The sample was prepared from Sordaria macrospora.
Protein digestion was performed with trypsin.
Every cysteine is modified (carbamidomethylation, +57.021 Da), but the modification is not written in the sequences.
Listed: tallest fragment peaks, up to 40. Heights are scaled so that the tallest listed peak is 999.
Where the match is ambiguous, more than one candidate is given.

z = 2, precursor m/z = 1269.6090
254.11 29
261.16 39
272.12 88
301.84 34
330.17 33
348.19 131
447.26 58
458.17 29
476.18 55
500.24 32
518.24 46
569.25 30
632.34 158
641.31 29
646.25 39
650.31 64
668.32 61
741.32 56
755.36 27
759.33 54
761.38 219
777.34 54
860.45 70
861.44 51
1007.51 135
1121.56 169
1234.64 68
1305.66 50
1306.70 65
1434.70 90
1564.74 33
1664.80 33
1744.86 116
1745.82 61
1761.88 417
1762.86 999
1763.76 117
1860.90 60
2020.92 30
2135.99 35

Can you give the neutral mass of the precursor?
2537.203 Da, found by subtracting 1.00728 from the m/z and multiplying the difference by 2.

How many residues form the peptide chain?
Peptide length = 24 residues.

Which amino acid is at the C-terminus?
K, that is, lysine.

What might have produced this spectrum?
TSTIDCVPTEEALNFVEGQVSGGK (99%)

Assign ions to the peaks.
261.16  y3
272.12  b3-18
330.17  int. TID
348.19  y4
447.26  y5
500.24  b5-18
518.24  b5
632.34  y7
641.31  int. PTEEAL
759.33  b7-18
761.38  y8
777.34  b7
860.45  y9
1007.51  y10
1121.56  y11
1234.64  y12
1664.80  y16
1744.86  y17-17
1761.88  y17
2135.99  y20

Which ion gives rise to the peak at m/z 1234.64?
m/z 1234.64, ion y12, the last 12 residues (LNFVEGQVSGGK), charge 1+.

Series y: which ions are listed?
y3, y4, y5, y7, y8, y9, y10, y11, y12, y16, y17 and y20.

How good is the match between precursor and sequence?
Theoretical m/z = 1269.6051, thus error = +3.1 ppm.

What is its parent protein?
Structural maintenance of chromosomes protein (SMACR_01999, A0A8S8ZS30), residues 1176 to 1199.